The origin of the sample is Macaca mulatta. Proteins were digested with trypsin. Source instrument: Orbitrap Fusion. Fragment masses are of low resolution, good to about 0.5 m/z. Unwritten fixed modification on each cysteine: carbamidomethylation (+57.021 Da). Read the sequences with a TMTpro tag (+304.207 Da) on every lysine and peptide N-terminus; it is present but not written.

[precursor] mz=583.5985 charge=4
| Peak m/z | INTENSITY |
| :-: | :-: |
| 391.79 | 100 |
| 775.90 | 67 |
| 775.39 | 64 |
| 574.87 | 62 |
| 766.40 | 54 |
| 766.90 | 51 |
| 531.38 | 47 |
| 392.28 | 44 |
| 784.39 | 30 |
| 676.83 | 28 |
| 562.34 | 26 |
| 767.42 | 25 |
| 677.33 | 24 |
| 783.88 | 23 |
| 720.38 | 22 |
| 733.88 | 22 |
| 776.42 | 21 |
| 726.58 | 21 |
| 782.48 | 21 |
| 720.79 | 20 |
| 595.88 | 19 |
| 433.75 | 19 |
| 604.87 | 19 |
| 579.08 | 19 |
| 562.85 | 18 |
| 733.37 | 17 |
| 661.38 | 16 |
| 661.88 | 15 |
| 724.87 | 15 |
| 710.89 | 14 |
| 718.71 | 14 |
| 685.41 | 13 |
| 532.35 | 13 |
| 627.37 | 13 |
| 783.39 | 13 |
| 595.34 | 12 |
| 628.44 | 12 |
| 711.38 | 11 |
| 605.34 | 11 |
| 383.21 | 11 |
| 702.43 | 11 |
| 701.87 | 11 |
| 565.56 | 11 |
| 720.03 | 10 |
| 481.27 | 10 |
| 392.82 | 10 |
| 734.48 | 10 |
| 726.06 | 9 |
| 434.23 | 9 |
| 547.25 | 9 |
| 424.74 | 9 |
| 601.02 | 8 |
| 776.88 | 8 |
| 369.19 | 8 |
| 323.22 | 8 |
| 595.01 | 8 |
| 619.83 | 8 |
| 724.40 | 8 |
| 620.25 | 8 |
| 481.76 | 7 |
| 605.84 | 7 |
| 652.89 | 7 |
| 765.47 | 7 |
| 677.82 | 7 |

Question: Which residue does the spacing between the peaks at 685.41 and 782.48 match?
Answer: The gap equals 97.07 and corresponds to proline (P), which has a residue mass of 97.05.

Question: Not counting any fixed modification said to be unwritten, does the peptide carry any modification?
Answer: Negative.

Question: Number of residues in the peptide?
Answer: The peptide is 15 residues long.

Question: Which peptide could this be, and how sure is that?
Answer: LIPHTINDLVEPPKH, probability 99%

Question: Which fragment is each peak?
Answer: 391.79: y4++ | 531.38: b2 | 532.35: b2 13C | 562.34: y7++ | 604.87: b8++ | 619.83: y8++ | 661.38: b9++ | 676.83: y9++ | 685.41: y3 | 710.89: b10++ | 724.40: y10-H2O++ | 733.37: y10++ | 766.40: b11-H2O++ | 775.90: b11++ | 782.48: y4 | 783.39: y4 13C | 784.39: y11++

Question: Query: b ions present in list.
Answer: b2, b8, b9, b10 and b11.

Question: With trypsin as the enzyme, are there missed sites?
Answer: Yes, 1: after K14.

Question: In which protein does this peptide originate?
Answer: Inactive ribonuclease-like protein 9 (RNASE9, Q7YRH3), residues 176 to 190; the same sequence is also encoded elsewhere (other genes: 4).